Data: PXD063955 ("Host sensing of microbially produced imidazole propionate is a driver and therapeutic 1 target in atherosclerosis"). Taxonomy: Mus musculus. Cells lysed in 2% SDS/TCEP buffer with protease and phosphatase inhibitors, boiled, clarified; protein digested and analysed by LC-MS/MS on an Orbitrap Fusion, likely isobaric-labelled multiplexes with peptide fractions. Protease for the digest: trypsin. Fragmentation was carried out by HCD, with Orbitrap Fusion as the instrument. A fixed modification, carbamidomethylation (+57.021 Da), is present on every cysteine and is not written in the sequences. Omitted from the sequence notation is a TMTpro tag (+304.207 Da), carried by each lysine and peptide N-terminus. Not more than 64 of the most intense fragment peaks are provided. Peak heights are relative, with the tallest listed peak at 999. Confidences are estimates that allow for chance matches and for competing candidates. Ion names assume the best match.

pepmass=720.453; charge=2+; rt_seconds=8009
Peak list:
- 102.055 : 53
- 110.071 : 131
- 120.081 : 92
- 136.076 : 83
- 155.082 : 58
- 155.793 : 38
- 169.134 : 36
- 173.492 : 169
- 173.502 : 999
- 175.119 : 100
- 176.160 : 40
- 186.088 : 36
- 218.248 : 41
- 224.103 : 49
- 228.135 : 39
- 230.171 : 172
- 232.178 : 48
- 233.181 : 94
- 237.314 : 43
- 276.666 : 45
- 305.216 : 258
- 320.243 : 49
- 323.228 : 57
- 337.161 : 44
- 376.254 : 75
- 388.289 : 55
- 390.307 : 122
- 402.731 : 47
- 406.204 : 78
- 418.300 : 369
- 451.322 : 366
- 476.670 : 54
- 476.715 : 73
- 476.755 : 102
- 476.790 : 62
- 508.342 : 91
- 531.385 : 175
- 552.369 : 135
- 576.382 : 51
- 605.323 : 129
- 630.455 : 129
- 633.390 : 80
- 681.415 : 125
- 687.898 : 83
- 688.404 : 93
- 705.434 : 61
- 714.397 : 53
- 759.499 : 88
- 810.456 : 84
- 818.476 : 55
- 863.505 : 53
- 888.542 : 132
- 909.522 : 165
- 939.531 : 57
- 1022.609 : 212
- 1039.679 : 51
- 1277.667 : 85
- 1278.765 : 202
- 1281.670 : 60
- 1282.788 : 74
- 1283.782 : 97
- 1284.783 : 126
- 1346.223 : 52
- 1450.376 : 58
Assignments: 451.322: y1+, 552.369: y2+, 681.415: y3+, 810.456: y4+, 909.522: y5+, 1022.609: y6+, 418.300: b1+, 531.385: b2+, 630.455: b3+, 759.499: b4+, 888.542: b5+, 390.307: a1+, 102.055: E immonium, 305.216: intact tag
Sequence: IIVEETK
Est. probability: 0.99
Competing matches: none found
Modifications: only the fixed ones | Formula: C53[13C]14H116N10[15N]4O19 | Calculated monoisotopic mass: 1438.8892 Da | Intensity explained: 34% | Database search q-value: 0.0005 | Observed mass: 1438.891 Da | Order taken from the database: none